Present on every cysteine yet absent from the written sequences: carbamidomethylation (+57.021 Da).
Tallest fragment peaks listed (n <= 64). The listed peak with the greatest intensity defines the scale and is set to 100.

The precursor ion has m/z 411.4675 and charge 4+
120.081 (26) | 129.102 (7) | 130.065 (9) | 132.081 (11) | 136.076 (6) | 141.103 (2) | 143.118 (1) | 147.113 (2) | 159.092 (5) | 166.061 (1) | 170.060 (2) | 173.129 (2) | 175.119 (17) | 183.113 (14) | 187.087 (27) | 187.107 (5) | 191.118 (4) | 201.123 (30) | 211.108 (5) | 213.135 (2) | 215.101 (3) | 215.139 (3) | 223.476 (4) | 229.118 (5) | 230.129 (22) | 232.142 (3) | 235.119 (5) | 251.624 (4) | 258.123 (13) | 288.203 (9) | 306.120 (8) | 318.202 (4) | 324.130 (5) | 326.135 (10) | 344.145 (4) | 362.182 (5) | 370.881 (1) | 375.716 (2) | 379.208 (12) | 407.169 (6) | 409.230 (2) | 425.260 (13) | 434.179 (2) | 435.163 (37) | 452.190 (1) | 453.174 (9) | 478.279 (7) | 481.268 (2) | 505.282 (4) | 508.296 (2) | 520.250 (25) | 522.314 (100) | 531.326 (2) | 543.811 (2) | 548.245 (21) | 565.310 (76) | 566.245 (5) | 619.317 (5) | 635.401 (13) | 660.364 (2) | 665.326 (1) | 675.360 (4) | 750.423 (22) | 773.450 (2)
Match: EGHEIVEVDLPHLR
How sure: very strong, 99%
Runners-up: nothing close
Modifications: none
Molecular formula: C72H115N21O23
Calculated mass: 1641.8475 Da
Cleavages seen: 10 of 13
Protein: amidase (BJF96_g861, A0A2J8DQN2)
Protein positions: 328-341
Observed mass: 1641.841 Da
Residues the ladder does not order: G2-H3, I5-V6, E7-V8
Matched peaks:
175.12 y1+
288.20 y2+
425.26 y3+
213.14 y3++
522.31 y4+
635.40 y5+
318.20 y5++
750.42 y6+
375.72 y6++
660.36 y11++
505.28 y13+++
379.21 y13++++
324.13 b3+
453.17 b4+
665.33 b6+
306.12 b3-H2O+
435.16 b4-H2O+
548.25 b5-H2O+
187.11 internal-VD-CO
201.12 internal-VE-CO
211.11 internal-VE-H2O
215.10 internal-VD
229.12 internal-VE
235.12 internal-PH
326.14 internal-EVD-H2O
344.15 internal-EVD

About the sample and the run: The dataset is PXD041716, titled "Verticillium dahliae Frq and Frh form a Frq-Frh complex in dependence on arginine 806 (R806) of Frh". Material from Verticillium dahliae JR2 was analysed. Experimental condition: strain: JR2; material: mycelium; medium: simulated xylem medium; time: 2 days; extract: GFP pull-down eluate. Digestion: trypsin. The spectra were recorded on Q Exactive HF. These are deconvoluted peaks, so an ion of higher charge, the precursor included, can appear at its 1+ m/z.